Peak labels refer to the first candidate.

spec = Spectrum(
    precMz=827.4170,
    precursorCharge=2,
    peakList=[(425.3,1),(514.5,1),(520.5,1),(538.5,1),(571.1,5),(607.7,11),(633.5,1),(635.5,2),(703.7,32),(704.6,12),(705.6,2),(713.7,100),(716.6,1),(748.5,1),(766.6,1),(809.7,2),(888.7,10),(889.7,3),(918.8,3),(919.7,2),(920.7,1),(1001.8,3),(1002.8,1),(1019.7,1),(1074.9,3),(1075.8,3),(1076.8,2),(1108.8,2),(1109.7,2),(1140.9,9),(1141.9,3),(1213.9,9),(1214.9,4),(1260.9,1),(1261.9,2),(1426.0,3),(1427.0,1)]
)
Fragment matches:
607.7  y11++
635.5  b6-H2O+
713.7  y13++
716.6  y6+
766.6  b7+
888.7  y8+
889.7  y8+ isotope
1001.8  y9+
1002.8  y9+ isotope
1213.9  y11+
1214.9  y11+ isotope
1426.0  y13+
1427.0  y13+ isotope
Best hit: EVPDPDIGDDEVLIK - 90%
Calculated monoisotopic mass: 1652.8145 Da
Precursor mass error: +3.0 ppm
Matched intensity: 62%
Cleavages seen: 5 of 14
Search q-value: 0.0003
Neutral mass: 1652.819 Da
Stretches of unproven order: E1-V2, P3-D4, P5-D6, G8-D9, D10-K15

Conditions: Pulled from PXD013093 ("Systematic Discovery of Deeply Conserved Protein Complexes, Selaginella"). Organism(s): Selaginella moellendorffii. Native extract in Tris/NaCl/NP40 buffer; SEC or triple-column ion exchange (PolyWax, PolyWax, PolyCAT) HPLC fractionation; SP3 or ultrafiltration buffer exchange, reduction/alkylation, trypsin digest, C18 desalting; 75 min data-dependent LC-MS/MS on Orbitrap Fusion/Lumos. Sample conditions: run type: fraction series; material: green tissue; extract: native protein extract, size exclusion chromatography; fraction: SEC fraction 26. The peptides result from digestion with trypsin. What were the spectra measured on? Orbitrap Fusion Lumos. Fragment m/z values are accurate only to about 0.5.